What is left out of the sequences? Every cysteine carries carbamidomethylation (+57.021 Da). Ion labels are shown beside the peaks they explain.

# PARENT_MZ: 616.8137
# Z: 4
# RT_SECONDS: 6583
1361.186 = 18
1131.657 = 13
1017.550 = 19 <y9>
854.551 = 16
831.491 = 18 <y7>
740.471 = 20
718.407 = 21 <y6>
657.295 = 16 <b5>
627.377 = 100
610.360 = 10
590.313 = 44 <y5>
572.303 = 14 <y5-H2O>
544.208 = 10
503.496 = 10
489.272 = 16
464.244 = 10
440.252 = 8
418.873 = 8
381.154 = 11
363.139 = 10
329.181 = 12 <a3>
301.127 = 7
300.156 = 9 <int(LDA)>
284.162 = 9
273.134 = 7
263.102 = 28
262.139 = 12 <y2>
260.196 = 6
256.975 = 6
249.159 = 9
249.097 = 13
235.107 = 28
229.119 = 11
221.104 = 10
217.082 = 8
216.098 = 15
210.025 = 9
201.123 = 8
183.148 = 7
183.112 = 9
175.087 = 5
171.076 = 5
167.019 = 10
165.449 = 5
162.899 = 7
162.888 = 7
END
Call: LNEHYVNTTDFLDAIKTNLDK 90%
PTMs: none; Chemical formula: C109H170N28O37; Monoisotopic mass: 2463.2282 Da; Error: -1.0 ppm; Bond coverage: 6 of 20; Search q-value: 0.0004; Precursor neutral mass: 2463.226 Da; Order taken from the database: L1-Y5, V6-L12, D13-A14, T17-L19, D20-K21

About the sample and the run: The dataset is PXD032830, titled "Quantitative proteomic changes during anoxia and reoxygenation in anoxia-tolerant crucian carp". Sample conditions: organism: Carassius carassius. Proteolysis: trypsin. Recorded on Q Exactive.